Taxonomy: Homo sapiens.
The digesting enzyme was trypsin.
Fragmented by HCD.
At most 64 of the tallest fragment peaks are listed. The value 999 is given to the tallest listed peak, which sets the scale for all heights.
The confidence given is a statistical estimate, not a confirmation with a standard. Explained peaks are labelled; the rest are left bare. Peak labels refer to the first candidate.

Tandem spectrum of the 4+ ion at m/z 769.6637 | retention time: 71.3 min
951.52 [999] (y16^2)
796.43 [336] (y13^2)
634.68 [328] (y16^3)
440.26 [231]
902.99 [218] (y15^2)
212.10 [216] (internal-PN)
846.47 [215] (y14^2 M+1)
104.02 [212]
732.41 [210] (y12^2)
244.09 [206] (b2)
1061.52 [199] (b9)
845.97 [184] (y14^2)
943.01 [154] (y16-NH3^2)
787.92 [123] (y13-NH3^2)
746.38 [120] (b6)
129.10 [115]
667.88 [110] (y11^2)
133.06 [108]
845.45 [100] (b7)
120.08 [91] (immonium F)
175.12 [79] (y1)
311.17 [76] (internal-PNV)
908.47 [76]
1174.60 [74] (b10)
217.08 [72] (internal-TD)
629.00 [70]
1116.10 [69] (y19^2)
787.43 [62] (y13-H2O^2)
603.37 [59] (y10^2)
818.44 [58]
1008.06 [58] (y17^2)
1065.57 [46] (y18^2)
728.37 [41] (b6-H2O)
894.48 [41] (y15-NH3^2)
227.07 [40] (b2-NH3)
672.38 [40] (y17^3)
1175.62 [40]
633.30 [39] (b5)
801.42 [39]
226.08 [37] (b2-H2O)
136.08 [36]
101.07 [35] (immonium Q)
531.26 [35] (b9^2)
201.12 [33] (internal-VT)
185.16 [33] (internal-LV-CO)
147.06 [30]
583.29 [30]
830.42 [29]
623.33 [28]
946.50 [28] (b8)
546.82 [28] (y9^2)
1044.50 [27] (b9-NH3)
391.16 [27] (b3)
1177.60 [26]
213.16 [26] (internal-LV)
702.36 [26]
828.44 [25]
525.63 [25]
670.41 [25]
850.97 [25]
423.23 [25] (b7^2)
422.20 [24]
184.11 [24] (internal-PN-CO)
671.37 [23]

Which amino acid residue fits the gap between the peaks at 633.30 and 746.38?
The gap equals 113.08 and corresponds to leucine or isoleucine (L/I), which has a residue mass of 113.08.

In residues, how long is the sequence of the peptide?
Number of residues: 26.

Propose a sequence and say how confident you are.
DQFNKLVTDLPNVQEEIVNIHNALRR, probability 0.99

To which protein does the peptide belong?
Cysteine-rich secretory protein 1 (CRISP1, P54107), residues 28 to 53.